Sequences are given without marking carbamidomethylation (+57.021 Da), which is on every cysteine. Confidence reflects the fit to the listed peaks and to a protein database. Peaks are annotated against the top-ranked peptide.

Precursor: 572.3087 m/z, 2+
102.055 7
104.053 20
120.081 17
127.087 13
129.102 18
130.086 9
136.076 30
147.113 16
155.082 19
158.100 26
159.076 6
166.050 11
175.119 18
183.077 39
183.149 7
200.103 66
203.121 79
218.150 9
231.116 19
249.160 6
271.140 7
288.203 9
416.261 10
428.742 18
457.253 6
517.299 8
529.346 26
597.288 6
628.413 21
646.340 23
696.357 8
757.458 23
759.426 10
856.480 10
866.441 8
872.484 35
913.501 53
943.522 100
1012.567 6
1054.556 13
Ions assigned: 175.119 [y1 +R]; 288.203 [y2 +L]; 416.261 [y3 +Q]; 529.346 [y4 +L]; 628.413 [y5 +V]; 757.458 [y6 +E]; 872.484 [y7 +D]; 943.522 [y8 +A]; 200.103 [b2 +AQ]; 271.140 [b3 +A]; 1054.556 [y9-NH3]; 183.077 [b2-NH3]; 102.055 [immonium E]
Likeliest peptide: AQADEVLQLR isolated at M+1
Confidence: 0.90
Alternatives: nothing close
Calculated mass: 1141.6091 Da | Bonds covered: 8 of 9 | Measured neutral mass: 1142.603 Da (M+1 peak) | Residues whose order the peaks leave open: A1-Q2

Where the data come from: Sample: Homo sapiens. Conditions of this sample: material: saliva; clinical group: healthy; fraction: 2. Digestion was done with trypsin. Fragmented by HCD.